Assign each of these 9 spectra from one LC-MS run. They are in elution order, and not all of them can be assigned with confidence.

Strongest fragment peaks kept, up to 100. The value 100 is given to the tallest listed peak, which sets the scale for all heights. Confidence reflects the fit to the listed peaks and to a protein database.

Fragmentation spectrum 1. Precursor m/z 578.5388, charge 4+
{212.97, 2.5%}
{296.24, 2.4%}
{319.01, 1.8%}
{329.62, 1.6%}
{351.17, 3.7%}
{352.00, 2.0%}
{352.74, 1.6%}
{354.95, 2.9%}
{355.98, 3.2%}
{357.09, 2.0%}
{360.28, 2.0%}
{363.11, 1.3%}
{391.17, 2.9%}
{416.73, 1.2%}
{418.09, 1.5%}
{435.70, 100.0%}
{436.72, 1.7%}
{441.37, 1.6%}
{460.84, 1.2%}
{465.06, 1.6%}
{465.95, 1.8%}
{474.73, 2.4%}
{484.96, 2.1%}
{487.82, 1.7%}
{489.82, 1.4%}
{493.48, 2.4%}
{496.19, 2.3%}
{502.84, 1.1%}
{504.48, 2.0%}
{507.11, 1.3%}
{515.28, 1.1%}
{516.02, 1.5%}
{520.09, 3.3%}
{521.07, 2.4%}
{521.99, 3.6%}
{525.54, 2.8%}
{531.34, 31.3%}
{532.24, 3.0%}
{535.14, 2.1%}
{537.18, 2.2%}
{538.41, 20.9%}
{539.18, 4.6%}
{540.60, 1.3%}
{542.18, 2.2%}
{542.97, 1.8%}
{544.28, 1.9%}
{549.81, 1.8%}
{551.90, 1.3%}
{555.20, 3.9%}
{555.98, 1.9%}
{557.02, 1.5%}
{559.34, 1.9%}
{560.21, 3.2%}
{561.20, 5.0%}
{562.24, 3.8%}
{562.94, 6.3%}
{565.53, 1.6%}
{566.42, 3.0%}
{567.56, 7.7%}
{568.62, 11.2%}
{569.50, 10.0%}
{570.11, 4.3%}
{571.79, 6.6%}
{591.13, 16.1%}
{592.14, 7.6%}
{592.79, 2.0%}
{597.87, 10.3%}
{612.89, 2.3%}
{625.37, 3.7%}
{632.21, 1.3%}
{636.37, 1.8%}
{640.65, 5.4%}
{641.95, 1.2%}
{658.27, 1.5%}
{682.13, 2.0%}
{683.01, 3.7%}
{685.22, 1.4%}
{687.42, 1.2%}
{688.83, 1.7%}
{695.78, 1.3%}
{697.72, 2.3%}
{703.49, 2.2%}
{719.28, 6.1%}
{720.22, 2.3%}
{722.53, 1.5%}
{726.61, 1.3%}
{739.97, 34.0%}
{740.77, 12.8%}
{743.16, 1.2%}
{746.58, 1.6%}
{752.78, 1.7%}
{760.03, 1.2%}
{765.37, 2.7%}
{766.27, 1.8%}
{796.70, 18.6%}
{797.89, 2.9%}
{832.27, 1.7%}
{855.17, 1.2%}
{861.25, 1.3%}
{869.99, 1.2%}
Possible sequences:
1. KALQEAHQQTLDDLQAEEDK selected as M+1 | 0.95
Matched peaks:
y3 391.17
y4 520.09
b14³⁺ 531.34
b10²⁺ 568.62
b5 570.11
y5 591.13
y5 M+1 592.14
b16³⁺ 597.87
y6 719.28
y6 M+1 720.22
b13²⁺ 739.97
b14²⁺ 796.70

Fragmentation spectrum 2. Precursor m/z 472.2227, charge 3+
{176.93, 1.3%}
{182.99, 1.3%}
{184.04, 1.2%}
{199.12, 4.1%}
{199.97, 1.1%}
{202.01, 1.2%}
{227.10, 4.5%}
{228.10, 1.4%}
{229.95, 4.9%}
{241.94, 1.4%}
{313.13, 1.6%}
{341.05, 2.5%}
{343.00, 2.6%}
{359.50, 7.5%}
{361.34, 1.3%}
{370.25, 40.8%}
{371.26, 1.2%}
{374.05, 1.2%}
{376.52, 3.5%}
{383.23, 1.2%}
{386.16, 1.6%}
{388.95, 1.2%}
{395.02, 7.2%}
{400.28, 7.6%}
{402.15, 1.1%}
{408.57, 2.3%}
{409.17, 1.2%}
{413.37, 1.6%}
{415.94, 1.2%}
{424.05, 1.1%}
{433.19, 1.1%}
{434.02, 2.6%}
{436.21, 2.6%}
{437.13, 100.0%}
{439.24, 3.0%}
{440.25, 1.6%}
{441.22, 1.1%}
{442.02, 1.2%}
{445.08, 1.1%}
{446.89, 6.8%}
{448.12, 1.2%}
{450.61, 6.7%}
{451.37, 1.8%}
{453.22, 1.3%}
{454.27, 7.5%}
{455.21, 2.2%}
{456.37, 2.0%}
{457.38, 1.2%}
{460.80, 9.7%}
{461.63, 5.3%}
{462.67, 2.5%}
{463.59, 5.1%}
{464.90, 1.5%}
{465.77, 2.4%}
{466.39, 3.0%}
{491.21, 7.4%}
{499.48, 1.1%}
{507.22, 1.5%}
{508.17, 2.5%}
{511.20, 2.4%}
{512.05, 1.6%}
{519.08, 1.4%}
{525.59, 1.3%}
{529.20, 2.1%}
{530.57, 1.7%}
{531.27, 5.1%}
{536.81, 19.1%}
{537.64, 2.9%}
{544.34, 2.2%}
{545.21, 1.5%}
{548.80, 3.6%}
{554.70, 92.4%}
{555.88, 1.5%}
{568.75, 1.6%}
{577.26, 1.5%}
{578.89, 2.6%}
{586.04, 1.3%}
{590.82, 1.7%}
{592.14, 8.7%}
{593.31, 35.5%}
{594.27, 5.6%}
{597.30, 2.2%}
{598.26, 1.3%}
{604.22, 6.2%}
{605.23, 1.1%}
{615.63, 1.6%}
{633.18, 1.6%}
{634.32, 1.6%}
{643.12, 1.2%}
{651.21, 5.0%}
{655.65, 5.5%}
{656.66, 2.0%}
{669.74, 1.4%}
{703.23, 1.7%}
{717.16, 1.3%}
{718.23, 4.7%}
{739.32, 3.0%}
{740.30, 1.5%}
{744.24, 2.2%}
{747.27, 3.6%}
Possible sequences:
1. NDLGHPFCENLR | 0.75
2. something else | 0.25
Matched peaks:
b2 229.95
b3 343.00
y4 531.27
y9²⁺ 536.81
y10²⁺ 593.31

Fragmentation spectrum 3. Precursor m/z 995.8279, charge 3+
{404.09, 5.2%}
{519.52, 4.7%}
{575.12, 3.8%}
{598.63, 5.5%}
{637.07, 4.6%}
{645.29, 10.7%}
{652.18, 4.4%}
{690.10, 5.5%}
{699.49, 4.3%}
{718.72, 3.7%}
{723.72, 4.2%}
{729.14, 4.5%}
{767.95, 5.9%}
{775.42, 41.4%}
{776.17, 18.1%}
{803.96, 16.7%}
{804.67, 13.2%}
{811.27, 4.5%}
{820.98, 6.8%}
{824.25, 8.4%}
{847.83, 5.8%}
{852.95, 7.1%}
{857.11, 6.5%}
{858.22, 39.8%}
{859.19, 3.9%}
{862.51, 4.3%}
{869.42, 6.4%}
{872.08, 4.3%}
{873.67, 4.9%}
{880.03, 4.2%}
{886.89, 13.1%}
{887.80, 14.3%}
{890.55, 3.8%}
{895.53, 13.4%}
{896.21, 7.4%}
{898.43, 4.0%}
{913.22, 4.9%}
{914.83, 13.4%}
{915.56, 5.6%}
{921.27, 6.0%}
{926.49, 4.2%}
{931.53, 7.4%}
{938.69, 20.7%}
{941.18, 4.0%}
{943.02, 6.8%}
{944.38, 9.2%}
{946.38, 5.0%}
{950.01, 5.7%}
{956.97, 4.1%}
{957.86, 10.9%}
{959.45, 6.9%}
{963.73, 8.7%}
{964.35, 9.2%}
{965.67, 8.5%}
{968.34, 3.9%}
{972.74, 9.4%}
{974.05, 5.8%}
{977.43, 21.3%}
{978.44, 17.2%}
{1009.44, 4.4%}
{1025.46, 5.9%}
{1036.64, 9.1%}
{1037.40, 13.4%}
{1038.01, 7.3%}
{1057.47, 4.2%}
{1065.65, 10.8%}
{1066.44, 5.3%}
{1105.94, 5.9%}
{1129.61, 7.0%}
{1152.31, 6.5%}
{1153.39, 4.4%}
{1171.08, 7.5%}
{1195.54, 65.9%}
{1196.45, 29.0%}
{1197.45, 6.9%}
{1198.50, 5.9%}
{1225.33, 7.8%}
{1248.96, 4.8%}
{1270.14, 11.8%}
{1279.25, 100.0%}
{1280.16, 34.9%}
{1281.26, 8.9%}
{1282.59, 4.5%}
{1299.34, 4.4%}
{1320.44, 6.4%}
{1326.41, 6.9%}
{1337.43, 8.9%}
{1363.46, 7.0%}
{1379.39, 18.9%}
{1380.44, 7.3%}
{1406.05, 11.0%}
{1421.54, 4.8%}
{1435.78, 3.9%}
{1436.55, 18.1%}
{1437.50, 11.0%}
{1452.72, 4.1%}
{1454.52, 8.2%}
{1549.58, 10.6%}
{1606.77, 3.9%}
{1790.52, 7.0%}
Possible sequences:
1. GDAGQP[Oxidation]GEKGPP[Oxidation]GAQGPP[Oxidation]GSP[Oxidation]GPLGIAGLTGAR | 0.60
2. GDAGQP[Oxidation]GEKGP[Oxidation]PGAQGPP[Oxidation]GSP[Oxidation]GPLGIAGLTGAR | 0.05
3. GDAGQP[Oxidation]GEKGPP[Oxidation]GAQGPP[Oxidation]GSPGP[Oxidation]LGIAGLTGAR | 0.05
4. something else | 0.30
Matched peaks under the best match:
y4 404.09
y7 645.29
y17²⁺ 775.42
y18²⁺ 803.96
b18²⁺ 824.25
b20-H2O²⁺ 886.89
b10 913.22
y30³⁺ 914.83
y31³⁺ 938.69
y11 1025.46
y23²⁺ 1037.40
y24²⁺ 1065.65
y25²⁺ 1129.61
b26²⁺ 1171.08
y13 1195.54
y13 M+1 1196.45
y28-H2O²⁺ 1270.14
y28²⁺ 1279.25
y14 1282.59
b15 1379.39
b15 M+1 1380.44
b32²⁺ 1406.05
b16 1436.55
b16 M+1 1437.50
y16 1452.72
y17 1549.58
y18 1606.77

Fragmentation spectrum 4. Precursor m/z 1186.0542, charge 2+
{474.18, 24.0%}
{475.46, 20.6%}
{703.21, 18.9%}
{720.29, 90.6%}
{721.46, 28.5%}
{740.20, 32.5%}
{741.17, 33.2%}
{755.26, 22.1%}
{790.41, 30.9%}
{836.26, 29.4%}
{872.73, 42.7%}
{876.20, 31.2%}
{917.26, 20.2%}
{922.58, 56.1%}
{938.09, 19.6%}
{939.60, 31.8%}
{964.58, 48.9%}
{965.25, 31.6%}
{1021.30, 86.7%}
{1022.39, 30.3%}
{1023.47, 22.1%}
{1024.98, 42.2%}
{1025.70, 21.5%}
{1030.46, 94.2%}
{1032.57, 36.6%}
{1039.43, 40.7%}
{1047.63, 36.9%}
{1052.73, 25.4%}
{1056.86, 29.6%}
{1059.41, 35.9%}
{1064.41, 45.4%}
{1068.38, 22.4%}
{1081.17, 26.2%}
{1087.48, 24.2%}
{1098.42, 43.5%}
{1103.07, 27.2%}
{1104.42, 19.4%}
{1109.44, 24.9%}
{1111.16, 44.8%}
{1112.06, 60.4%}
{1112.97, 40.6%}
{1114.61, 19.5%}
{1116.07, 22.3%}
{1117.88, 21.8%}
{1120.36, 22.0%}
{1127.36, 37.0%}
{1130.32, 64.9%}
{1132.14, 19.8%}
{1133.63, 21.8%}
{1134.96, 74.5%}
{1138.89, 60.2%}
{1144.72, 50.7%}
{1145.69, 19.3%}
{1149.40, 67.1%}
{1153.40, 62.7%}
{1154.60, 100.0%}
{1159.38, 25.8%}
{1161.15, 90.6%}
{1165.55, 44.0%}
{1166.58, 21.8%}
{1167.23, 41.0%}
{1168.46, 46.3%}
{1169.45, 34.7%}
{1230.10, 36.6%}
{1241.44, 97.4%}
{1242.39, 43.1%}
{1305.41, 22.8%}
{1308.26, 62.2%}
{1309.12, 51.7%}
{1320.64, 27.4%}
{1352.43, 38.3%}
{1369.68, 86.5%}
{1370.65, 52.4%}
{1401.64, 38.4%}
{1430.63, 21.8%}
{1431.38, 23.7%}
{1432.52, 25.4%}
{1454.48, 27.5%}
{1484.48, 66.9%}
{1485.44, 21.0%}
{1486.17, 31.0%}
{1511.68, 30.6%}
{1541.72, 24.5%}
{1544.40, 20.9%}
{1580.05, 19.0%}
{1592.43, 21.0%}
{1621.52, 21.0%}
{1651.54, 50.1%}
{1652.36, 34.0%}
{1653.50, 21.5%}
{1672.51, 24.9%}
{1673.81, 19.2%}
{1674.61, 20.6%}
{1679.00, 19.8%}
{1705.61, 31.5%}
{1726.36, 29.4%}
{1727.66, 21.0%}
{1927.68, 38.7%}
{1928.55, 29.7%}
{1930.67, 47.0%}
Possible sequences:
1. MQAISNNKDQGGYEDFVEGLR | 0.99
Matched peaks:
y4 474.18
y6-NH3 703.21
y6 720.29
y6 M+1 721.46
b7-H2O 741.17
y17²⁺ or y8 964.58
y9-H2O 1109.44
y20²⁺ 1120.36
y9 1127.36
b10 1130.32
a11 1159.38
y11 1241.44
y11 M+1 1242.39
y12 1369.68
y12 M+1 1370.65
y13 1484.48
y13 M+1 1485.44
b15 1651.54
b15 M+1 1652.36
y17 1927.68
y17 M+1 1928.55

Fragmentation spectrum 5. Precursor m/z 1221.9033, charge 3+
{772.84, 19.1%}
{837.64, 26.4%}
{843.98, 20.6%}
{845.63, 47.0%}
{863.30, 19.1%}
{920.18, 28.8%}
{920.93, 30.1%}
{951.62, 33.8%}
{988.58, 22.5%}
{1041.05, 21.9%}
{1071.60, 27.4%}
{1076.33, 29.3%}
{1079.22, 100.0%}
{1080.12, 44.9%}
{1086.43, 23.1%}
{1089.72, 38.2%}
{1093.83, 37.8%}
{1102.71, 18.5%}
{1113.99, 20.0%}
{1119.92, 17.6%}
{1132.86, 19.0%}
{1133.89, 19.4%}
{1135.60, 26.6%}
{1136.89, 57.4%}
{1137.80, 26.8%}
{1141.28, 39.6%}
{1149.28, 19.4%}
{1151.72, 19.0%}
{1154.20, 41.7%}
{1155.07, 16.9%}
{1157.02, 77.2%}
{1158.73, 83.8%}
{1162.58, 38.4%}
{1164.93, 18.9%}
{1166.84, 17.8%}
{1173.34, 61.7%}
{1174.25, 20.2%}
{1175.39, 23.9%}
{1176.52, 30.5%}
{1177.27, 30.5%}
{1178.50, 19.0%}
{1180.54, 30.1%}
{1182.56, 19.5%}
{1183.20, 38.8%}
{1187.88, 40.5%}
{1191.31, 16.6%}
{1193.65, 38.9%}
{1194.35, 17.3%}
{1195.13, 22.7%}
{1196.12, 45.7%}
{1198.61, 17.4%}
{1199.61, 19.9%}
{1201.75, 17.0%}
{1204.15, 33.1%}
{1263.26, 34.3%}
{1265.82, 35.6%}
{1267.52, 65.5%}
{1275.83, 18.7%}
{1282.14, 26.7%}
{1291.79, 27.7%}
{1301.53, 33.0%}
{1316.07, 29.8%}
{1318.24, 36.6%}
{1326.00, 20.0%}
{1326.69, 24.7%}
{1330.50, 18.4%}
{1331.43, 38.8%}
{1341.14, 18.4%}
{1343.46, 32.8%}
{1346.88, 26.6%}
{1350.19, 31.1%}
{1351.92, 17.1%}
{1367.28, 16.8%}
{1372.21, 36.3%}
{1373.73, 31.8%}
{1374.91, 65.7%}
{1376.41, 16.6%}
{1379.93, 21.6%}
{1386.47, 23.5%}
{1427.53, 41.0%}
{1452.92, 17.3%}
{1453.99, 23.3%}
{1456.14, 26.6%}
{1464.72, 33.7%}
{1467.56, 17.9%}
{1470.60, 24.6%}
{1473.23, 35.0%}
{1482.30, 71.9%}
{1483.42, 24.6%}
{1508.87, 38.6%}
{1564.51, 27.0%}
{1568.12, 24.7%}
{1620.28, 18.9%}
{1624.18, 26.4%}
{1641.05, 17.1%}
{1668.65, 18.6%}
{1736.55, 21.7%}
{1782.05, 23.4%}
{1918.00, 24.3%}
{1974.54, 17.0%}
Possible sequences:
1. SISLEAVGSAGC[Carbamidomethyl]EMLPC[Carbamidomethyl]PIPQVGKEDNSFPDNSR selected as M+2 | 0.35
2. something else | 0.65
Matched peaks:
y15²⁺ 845.63
y19²⁺ 1079.22
y20²⁺ 1135.60
b22²⁺ 1149.28
y10 1180.54
y22²⁺ 1265.82
y13 1464.72

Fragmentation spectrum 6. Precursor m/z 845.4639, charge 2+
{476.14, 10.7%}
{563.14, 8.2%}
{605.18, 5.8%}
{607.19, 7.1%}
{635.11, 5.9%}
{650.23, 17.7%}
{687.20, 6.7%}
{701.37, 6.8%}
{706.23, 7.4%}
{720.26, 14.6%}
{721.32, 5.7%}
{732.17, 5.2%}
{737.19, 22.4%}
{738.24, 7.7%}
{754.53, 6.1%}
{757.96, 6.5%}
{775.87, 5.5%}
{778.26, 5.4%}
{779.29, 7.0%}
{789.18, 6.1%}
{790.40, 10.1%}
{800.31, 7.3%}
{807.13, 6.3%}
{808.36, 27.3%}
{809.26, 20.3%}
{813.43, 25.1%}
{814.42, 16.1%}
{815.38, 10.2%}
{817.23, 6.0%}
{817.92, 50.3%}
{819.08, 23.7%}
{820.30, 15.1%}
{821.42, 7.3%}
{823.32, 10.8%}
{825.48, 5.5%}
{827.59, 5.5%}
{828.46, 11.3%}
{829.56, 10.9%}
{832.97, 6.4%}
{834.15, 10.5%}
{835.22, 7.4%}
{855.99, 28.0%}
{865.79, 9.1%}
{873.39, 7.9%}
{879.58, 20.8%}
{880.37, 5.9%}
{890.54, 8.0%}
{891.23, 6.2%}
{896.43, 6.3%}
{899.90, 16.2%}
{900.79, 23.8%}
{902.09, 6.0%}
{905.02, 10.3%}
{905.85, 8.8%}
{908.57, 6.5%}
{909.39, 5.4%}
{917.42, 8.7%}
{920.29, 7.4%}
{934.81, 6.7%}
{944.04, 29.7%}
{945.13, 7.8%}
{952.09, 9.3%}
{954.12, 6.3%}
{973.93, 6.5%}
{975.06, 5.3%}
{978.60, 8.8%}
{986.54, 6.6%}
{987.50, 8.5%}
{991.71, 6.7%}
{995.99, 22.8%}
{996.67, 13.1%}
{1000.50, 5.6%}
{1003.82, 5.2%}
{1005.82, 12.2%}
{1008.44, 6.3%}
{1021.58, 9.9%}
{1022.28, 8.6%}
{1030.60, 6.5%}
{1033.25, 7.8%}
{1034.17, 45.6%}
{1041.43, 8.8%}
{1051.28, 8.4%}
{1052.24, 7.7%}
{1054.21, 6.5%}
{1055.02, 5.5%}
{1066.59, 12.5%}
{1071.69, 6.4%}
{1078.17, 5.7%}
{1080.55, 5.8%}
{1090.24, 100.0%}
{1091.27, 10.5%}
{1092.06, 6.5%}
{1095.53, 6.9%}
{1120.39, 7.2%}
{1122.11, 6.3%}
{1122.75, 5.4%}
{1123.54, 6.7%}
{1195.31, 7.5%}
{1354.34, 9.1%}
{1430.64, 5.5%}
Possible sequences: none found

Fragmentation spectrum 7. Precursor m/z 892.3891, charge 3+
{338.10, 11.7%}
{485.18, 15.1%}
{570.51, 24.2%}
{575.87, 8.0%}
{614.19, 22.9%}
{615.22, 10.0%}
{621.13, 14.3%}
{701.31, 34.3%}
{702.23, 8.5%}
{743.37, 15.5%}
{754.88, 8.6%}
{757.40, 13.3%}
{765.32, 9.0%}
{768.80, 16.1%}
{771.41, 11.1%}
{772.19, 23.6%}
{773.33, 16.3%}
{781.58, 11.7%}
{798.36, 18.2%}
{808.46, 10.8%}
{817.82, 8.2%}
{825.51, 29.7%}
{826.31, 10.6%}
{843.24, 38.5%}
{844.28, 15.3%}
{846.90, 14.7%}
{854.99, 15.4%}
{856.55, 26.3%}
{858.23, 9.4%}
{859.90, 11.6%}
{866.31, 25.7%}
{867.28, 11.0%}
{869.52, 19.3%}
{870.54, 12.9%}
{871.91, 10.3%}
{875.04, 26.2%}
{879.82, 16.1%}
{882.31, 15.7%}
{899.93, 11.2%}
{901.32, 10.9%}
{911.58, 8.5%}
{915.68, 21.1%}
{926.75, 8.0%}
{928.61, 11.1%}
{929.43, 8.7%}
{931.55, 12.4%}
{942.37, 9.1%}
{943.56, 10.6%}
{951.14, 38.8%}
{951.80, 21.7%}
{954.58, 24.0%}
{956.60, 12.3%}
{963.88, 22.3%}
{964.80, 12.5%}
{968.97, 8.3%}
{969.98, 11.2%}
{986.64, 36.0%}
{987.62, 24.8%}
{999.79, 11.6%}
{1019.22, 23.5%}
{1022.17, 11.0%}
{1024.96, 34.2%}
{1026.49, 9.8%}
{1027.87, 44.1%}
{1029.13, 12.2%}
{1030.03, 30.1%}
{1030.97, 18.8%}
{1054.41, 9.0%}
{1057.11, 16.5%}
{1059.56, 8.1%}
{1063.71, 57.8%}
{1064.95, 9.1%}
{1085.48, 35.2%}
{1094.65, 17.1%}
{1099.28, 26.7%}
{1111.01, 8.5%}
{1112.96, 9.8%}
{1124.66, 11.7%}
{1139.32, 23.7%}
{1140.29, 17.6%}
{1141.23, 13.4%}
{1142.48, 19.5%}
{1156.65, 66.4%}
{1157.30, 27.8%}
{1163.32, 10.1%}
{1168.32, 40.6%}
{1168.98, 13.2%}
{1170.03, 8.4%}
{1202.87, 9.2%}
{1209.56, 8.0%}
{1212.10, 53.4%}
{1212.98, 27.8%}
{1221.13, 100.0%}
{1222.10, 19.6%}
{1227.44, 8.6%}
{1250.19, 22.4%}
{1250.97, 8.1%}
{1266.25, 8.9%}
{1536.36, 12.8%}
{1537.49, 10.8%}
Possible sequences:
1. AYEDAAEEFHPYIPFFATFDS[Phospho]K | 0.50
2. AYEDAAEEFHPYIPFFAT[Phospho]FDSK | 0.20
3. AYEDAAEEFHPY[Phospho]IPFFATFDSK | 0.10
4. something else | 0.20
Matched peaks under the best match:
b6 621.13
b13²⁺ 768.80
y13²⁺ 825.51
parent-H3PO4³⁺ 859.90
b9 1026.49
y16²⁺ 1027.87
y17²⁺ 1063.71
y18²⁺ 1099.28
y9 1139.32
y9 M+1 1140.29
y19²⁺ 1156.65
b10 1163.32
y20-H2O²⁺ 1212.10
y20²⁺ 1221.13

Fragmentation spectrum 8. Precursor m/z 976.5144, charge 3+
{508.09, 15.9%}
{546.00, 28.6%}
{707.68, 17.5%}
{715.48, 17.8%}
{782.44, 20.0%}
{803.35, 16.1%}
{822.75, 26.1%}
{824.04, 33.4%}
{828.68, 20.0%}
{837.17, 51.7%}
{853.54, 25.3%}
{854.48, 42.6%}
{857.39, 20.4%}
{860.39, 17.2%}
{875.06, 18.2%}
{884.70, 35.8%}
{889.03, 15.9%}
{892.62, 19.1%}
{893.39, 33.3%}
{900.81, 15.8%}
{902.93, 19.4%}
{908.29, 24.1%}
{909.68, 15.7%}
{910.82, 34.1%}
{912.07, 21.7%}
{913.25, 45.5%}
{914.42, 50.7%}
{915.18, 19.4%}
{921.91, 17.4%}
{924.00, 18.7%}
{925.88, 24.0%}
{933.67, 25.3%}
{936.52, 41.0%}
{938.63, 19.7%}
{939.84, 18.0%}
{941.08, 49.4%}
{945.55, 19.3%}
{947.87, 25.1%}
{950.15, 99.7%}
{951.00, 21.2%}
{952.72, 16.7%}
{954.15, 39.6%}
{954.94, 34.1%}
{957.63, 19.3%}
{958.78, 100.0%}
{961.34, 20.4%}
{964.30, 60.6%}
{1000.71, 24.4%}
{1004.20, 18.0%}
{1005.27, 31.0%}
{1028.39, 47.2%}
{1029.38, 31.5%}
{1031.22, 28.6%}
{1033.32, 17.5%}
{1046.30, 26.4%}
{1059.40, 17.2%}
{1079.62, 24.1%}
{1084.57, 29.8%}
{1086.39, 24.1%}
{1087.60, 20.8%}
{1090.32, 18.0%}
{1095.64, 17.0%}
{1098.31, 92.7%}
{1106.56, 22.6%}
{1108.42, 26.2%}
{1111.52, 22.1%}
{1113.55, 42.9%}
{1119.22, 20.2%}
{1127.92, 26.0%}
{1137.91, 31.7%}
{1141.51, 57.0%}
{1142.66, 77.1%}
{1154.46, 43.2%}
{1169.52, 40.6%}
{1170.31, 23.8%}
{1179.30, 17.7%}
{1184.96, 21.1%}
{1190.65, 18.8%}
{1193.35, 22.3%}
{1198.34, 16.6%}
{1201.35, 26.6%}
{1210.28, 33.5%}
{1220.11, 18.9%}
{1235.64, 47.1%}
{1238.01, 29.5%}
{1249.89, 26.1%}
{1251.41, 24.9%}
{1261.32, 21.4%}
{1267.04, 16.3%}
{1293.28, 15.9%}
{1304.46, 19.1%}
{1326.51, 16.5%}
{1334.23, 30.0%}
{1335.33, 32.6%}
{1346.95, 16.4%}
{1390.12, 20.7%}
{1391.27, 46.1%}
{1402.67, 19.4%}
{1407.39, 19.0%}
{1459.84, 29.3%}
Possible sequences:
1. IQLINNMLDKVNEM[Oxidation]IIGGGMAFTFLK selected as M+1 | 0.85
2. something else | 0.15
Matched peaks:
y4 508.09
y15²⁺ 822.75
b14²⁺ 837.17
y7 857.39
b15²⁺ 893.39
y8 914.42
y17²⁺ 936.52
b16²⁺ 950.15
y10 1028.39
y10 M+1 1029.38
y11 1141.51
b22²⁺ 1210.28
b24²⁺ or y24-H2O²⁺ 1334.23
y25²⁺ 1407.39

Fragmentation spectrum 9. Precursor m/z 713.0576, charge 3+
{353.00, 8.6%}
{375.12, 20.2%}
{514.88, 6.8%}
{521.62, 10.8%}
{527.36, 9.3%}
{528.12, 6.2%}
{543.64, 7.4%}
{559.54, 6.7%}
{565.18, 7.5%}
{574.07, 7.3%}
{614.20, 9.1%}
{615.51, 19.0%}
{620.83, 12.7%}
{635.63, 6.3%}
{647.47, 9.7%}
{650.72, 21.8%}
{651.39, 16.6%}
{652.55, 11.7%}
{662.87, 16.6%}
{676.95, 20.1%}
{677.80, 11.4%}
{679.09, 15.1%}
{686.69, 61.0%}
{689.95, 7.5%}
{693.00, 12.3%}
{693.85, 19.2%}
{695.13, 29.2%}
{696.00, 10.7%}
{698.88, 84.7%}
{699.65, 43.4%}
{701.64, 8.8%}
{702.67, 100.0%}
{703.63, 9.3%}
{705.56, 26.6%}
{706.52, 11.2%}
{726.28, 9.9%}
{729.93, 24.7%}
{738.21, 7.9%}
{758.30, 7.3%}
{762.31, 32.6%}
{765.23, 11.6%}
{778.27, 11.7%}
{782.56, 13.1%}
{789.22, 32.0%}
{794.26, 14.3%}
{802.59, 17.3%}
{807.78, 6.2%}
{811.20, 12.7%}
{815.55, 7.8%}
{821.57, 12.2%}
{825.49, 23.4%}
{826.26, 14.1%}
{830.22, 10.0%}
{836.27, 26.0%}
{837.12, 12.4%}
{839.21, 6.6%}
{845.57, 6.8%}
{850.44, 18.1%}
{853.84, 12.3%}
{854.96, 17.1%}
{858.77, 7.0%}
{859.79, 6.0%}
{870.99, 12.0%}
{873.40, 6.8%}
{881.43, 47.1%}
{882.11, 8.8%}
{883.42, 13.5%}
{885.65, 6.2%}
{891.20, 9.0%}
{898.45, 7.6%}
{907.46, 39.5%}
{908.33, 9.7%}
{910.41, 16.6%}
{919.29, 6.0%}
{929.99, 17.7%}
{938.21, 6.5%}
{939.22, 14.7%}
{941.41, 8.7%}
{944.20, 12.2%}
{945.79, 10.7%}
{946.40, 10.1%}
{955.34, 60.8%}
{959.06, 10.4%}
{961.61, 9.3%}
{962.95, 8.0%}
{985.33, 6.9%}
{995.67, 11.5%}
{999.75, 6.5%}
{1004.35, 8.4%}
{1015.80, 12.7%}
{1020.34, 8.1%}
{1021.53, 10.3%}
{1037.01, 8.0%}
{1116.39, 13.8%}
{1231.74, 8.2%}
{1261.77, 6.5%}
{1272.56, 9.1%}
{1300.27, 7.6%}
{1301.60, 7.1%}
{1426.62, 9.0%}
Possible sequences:
1. VDQGTLFELILAANYLDIK selected as M+1 | 0.90
Matched peaks:
y3 375.12
b6 614.20
b12²⁺ 650.72
y5 651.39
b13²⁺ 686.69
y13²⁺ 762.31
y6 765.23
y7 836.27
y7 M+1 837.12
b8-NH3 873.40
b16²⁺ 881.43
y8 907.46
y8 M+1 908.33
b17²⁺ 939.22
y17²⁺ 961.61
b9-H2O 985.33
b18²⁺ 995.67
y9 1020.34
b10 1116.39

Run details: enzyme=trypsin. These are CID spectra. Fragments were measured at unit resolution, so match them within 0.5 m/z.